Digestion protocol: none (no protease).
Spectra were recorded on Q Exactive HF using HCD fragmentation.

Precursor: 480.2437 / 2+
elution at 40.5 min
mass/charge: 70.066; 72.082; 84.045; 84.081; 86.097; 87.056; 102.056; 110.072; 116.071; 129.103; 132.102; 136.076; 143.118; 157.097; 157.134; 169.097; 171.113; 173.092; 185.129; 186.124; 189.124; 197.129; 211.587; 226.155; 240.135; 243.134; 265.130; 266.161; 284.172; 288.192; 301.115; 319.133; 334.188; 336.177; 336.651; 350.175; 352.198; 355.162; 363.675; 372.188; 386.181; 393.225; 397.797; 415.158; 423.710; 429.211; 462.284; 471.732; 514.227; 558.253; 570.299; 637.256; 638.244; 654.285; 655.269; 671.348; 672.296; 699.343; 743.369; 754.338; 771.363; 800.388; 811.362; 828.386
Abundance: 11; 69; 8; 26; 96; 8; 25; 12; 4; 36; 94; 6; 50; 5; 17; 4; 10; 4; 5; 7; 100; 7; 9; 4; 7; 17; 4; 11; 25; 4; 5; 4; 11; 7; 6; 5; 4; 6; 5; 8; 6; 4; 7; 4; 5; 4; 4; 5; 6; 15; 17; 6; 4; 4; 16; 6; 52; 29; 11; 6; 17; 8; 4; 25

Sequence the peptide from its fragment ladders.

Precursor (2+) at m/z 480.2437: neutral mass 958.473 Da.

y series (read from the C-terminus; start 19.018, water plus a proton):
y1 132.102: +113.084 = L/I
y2 189.124: +57.022 = G
y3 288.192: +99.068 = V
Last y ion to whole peptide (MH+): 671.29 = a gap, left open

We read the b series from the N-terminus, starting from a proton (1.007):
b 372.188: +371.181 = a gap, left open
b 429.211: +57.023 = G
b 558.253: +129.042 = E
b 672.296: +114.043 = N
b 771.363: +99.067 = V
b 828.386: +57.023 = G
Remaining mass between the last b ion and MH+ - H2O: 113.08 = L/I

So far the sequence reads [371.181 Da]GENVGL, with masses in place of the unread parts. L = Leu or Ile.

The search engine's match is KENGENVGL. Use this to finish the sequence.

KEN accounts for the 371.181 gap (calc. 371.180).
Its calculated mass is 958.472 Da, and the precursor gives 958.473.

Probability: 0.99
Matched peaks:
immonium V 72.082
immonium E-H2O 84.045
immonium K-NH3 84.081
immonium L/I 86.097
immonium N 87.056
immonium E 102.056
VG-CO internal 129.103
y1 132.102
VG internal 157.097
y2-H2O 171.113
y2 189.124
b2-H2O 240.135
y3 288.192
ENG internal 301.115
b6 2+ 336.651
b3-NH3 355.162
b3 372.188
NGEN internal 415.158
b4 429.211
parent-NH3 2+ 471.732
b5 558.253
b6-H2O 654.285
b6-NH3 655.269
b6 672.296
a7 743.369
b7-NH3 754.338
b7 771.363
a8 800.388
b8-NH3 811.362
b8 828.386